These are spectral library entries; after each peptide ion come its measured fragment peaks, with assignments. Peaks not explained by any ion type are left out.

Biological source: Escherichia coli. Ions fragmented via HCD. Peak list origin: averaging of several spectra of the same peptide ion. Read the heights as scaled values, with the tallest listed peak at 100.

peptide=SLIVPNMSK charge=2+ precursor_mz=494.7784
Mz: 788.432; i: 2; annotation: y7
Mz: 675.347; i: 6; annotation: y6
Mz: 576.280; i: 26; annotation: y5
Mz: 559.256; i: 2; annotation: y5-NH3
Mz: 558.268; i: 2; annotation: y5-H2O
Mz: 479.228; i: 4; annotation: y4
Mz: 430.174; i: 4; annotation: PNMS internal
Mz: 365.185; i: 7; annotation: y3
Mz: 343.143; i: 8; annotation: PNM internal
Mz: 314.207; i: 5; annotation: b3
Mz: 311.171; i: 2; annotation: VPN internal
Mz: 288.644; i: 2; annotation: y5++
Mz: 246.092; i: 2; annotation: NM internal
Mz: 234.145; i: 8; annotation: y2
Mz: 218.097; i: 2; annotation: NM-CO internal
Mz: 216.134; i: 2; annotation: y2-H2O
Mz: 213.159; i: 3; annotation: IV internal
Mz: 212.103; i: 23; annotation: PN internal
Mz: 201.123; i: 28; annotation: b2
Mz: 197.128; i: 7; annotation: VP internal
Mz: 185.165; i: 10; annotation: IV-CO internal
Mz: 184.108; i: 2; annotation: PN-CO internal
Mz: 173.128; i: 72; annotation: a2
Mz: 169.133; i: 2; annotation: VP-CO internal
Mz: 147.113; i: 6; annotation: y1
Mz: 130.086; i: 3; annotation: y1-NH3
Mz: 129.102; i: 8; annotation: y1-H2O
Mz: 104.053; i: 2; annotation: immonium M
Mz: 87.055; i: 10; annotation: immonium N
Mz: 86.097; i: 100; annotation: immonium L/I
Mz: 84.081; i: 6; annotation: immonium K-NH3
Mz: 72.081; i: 11; annotation: immonium V
Mz: 70.065; i: 19; annotation: immonium P
Estimated probability: 99%

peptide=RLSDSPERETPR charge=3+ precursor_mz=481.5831
Mz: 643.820; i: 21; annotation: y11++
Mz: 559.286; i: 20; annotation: b5
Mz: 502.265; i: 11; annotation: y4
Mz: 486.250; i: 100; annotation: y8++
Mz: 475.908; i: 30; annotation: prec-NH3+++
Mz: 475.576; i: 9; annotation: prec-H2O+++
Mz: 472.252; i: 93; annotation: b4
Mz: 471.243; i: 12; annotation: b8++
Mz: 434.221; i: 9; annotation: y7-NH3++
Mz: 373.219; i: 13; annotation: y3
Mz: 329.685; i: 18; annotation: y5++
Mz: 272.171; i: 16; annotation: y2
Mz: 255.146; i: 8; annotation: y2-NH3
Mz: 175.119; i: 84; annotation: y1
Mz: 158.092; i: 11; annotation: y1-NH3
Mz: 157.109; i: 16; annotation: y1-H2O
Mz: 127.087; i: 38; annotation: b2-NH3++
Mz: 112.087; i: 11; annotation: immonium R-NH3
Mz: 102.055; i: 14; annotation: immonium E
Estimated probability: 99%

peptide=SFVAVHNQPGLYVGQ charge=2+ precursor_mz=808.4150
Mz: 1412.734; i: 8; annotation: b13
Mz: 1313.664; i: 23; annotation: b12
Mz: 1285.670; i: 8; annotation: a12
Mz: 1150.602; i: 45; annotation: b11
Mz: 1133.579; i: 7; annotation: b11-NH3
Mz: 1122.608; i: 13; annotation: a11
Mz: 1037.517; i: 29; annotation: b10
Mz: 1020.490; i: 6; annotation: b10-NH3
Mz: 980.497; i: 7; annotation: b9
Mz: 883.443; i: 65; annotation: b8
Mz: 866.415; i: 11; annotation: b8-NH3
Mz: 855.447; i: 7; annotation: a8
Mz: 755.384; i: 27; annotation: b7
Mz: 733.388; i: 20; annotation: y7
Mz: 641.341; i: 22; annotation: b6
Mz: 613.345; i: 7; annotation: a6
Mz: 575.805; i: 10; annotation: b11++
Mz: 530.298; i: 11; annotation: PGLYV internal
Mz: 519.262; i: 18; annotation: b10++
Mz: 504.279; i: 9; annotation: b5
Mz: 479.237; i: 6; annotation: VHNQ internal
Mz: 466.230; i: 10; annotation: y4
Mz: 431.230; i: 17; annotation: PGLY internal
Mz: 405.212; i: 20; annotation: b4
Mz: 380.167; i: 20; annotation: HNQ internal
Mz: 334.176; i: 24; annotation: b3
Mz: 303.168; i: 20; annotation: y3
Mz: 268.165; i: 22; annotation: PGL internal
Mz: 263.139; i: 11; annotation: YV internal
Mz: 252.109; i: 15; annotation: HN internal
Mz: 243.109; i: 9; annotation: NQ internal
Mz: 235.144; i: 26; annotation: YV-CO internal
Mz: 235.108; i: 31; annotation: b2
Mz: 207.113; i: 34; annotation: a2
Mz: 204.098; i: 100; annotation: y2
Mz: 187.071; i: 57; annotation: y2-NH3
Mz: 186.087; i: 11; annotation: y2-H2O
Mz: 155.082; i: 15; annotation: PG internal
Mz: 147.077; i: 62; annotation: y1
Mz: 136.076; i: 99; annotation: immonium Y
Mz: 130.050; i: 54; annotation: y1-NH3
Mz: 129.066; i: 6; annotation: y1-H2O
Mz: 120.081; i: 26; annotation: immonium F
Estimated probability: 99%

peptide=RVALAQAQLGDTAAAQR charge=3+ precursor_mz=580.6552
Mz: 902.470; i: 42; annotation: y9
Mz: 838.489; i: 53; annotation: b8
Mz: 810.490; i: 11; annotation: a8
Mz: 789.384; i: 100; annotation: y8
Mz: 771.372; i: 10; annotation: y8-H2O
Mz: 732.363; i: 24; annotation: y7
Mz: 639.393; i: 52; annotation: b6
Mz: 617.337; i: 30; annotation: y6
Mz: 516.292; i: 22; annotation: y5
Mz: 511.335; i: 31; annotation: b5
Mz: 445.252; i: 23; annotation: y4
Mz: 440.299; i: 17; annotation: b4
Mz: 355.719; i: 20; annotation: b7++
Mz: 300.170; i: 20; annotation: y6-H2O++
Mz: 256.169; i: 14; annotation: ALA internal
Mz: 175.119; i: 33; annotation: y1
Mz: 120.081; i: 18; annotation: b2-NH3++
Mz: 101.071; i: 36; annotation: immonium Q
Estimated probability: 99%